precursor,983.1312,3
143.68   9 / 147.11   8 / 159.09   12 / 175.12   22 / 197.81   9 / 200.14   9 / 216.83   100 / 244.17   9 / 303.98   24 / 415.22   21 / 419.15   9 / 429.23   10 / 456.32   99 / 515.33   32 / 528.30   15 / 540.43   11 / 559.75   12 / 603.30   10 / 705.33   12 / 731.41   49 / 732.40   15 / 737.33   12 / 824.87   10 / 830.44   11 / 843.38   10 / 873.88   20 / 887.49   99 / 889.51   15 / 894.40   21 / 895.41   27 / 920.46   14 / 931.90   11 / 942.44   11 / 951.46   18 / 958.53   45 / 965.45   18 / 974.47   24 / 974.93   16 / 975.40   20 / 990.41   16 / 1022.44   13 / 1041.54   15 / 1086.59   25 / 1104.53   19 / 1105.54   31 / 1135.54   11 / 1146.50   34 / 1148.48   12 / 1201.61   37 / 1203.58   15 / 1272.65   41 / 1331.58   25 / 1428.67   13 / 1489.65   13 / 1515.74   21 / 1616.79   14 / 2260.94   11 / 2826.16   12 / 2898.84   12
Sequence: AGSSSEAREDGVGQTGWADQAGVTDAGLVR, 0.90
Modified residues: none; Elemental formula: C120H191N39O48; Calculated monoisotopic mass: 2946.3704 Da; Precursor error: +0.5 ppm; Share of listed intensity explained: 40%; Protein: Tankyrase 1 binding protein 1 (TNKS1BP1, A0A3Q1N4H7); Precursor neutral mass: 2946.372 Da; Stretches of unproven order: A1-D10, G11-V12, G13-Q14, G22-V23, T24-D25, A26-V29
Peak labels:
159.09  imm(W)
175.12  y_1
515.33  y_5
731.41  y_7
873.88  b_18 2+
887.49  y_9
958.53  y_10
990.41  b_10
1022.44  b_21-NH3 2+
1086.59  y_11
1146.50  b_12
1201.61  y_12
1272.65  y_13
1331.58  b_14
1489.65  b_16
1515.74  y_15
1616.79  y_16

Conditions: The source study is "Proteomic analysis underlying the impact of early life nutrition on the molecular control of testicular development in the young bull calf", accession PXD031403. Material from Bos taurus was analysed. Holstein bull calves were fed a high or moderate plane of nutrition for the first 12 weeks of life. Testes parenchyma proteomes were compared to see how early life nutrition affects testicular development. The sample: material: testes parenchyma. Protein cleavage by trypsin. Measured on Q Exactive (HCD).